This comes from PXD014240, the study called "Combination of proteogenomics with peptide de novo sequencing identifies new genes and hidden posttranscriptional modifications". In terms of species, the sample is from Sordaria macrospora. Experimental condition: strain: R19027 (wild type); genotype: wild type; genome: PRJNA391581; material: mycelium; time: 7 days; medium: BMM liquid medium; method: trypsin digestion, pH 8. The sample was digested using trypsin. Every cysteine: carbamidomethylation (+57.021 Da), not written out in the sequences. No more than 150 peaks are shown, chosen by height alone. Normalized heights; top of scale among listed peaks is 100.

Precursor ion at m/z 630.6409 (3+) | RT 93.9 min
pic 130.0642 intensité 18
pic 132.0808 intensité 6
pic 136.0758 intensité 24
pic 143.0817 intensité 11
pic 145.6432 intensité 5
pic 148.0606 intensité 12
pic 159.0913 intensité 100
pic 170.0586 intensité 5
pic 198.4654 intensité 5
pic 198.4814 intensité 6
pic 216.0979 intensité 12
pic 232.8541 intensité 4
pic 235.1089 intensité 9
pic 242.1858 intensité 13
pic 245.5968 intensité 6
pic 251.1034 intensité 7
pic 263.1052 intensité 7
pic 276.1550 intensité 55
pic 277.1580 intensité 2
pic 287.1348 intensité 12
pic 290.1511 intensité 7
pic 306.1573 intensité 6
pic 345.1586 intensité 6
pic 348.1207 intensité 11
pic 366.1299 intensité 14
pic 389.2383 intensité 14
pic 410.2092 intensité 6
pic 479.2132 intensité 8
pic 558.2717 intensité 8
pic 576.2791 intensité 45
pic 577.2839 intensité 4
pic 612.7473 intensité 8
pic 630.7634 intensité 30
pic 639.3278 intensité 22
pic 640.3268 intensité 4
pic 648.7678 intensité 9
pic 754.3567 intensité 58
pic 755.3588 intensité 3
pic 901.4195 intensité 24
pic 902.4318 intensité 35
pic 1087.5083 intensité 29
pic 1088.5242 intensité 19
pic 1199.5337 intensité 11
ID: AAFSQAVQWFDSYLKE
Confidence: confident
Mods: none
Calculated mass: 1888.8996 Da
Precursor mass error: +0.7 ppm
Explained intensity: 72%
Cleavages seen: 10 of 15
Source protein: Dienelactone hydrolase domain-containing protein (SMACR_09573, A0A8S8Z9P7)
Residues: 232-247
Precursor neutral mass: 1888.901 Da
Specificity: one end was not made by the enzyme
Order not shown by the fragments: S4-A6, V7-Q8, S12-Y13
Assignments:
136.0758 imm. Y
143.0817 b2
148.0606 y1
159.0913 imm. W
216.0979 internal SQ
235.1089 internal FS
242.1858 internal LK
251.1034 internal SY
276.1550 y2
277.1580 y2 isotope
287.1348 internal SQA
290.1511 b3
348.1207 internal DSY-H2O
366.1299 internal DSY
389.2383 y3
479.2132 internal DSYL
558.2717 b6-H2O
576.2791 b6
577.2839 b6 isotope
639.3278 y5
640.3268 y5 isotope
754.3567 y6
755.3588 y6 isotope
901.4195 y7
1087.5083 y8